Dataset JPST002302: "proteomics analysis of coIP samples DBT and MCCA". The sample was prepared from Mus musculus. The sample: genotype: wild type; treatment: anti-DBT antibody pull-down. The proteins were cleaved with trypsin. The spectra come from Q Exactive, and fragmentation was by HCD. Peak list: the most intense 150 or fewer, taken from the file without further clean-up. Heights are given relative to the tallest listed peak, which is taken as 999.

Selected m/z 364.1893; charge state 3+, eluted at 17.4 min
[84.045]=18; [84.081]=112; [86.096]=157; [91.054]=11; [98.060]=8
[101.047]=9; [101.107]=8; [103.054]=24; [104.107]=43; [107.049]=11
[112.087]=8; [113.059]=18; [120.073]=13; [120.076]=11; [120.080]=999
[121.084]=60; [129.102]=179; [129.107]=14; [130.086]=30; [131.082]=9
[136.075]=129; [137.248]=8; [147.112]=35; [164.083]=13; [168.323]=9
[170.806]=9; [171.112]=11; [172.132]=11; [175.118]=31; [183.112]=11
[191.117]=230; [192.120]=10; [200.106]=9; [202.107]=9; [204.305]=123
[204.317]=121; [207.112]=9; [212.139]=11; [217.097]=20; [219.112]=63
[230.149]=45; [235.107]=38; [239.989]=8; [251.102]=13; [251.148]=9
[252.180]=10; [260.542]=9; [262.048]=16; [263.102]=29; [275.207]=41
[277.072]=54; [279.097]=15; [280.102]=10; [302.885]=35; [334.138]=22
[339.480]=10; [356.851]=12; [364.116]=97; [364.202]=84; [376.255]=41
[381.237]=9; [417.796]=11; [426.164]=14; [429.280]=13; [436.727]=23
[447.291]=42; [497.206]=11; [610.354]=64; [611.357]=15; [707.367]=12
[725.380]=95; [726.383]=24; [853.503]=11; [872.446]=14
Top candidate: FAFDYATKK (high)
Molecular formula: C53H75N11O14; Theoretical neutral mass: 1089.5495 Da; Cleavages seen: 7 of 8; Protein: Isocitrate dehydrogenase [NAD] subunit, mitochondrial (Idh3b, Q91VA7); Residues: 199-207; Species: Mus musculus; Order taken from the database: F1-A2
Peak labels:
147.11 y1
275.21 y2
376.26 y3
447.29 y4
610.35 y5
725.38 y6
872.45 y7
436.73 y7^2
219.11 b2
129.10 y1-H2O
130.09 y1-NH3
429.28 y4-H2O
707.37 y6-H2O
191.12 a2
207.11 internal-YA-CO
212.14 internal-TK-H2O
230.15 internal-TK
235.11 internal-YA
251.10 internal-DY-CO
263.10 internal-FD
279.10 internal-DY
334.14 internal-AFD
426.16 internal-FDY
84.08 imm(K-NH3)
101.11 imm(K)
120.08 imm(F)
136.08 imm(Y)
121.08 imm(F) 13C
192.12 a2 13C
611.36 y5 13C
726.38 y6 13C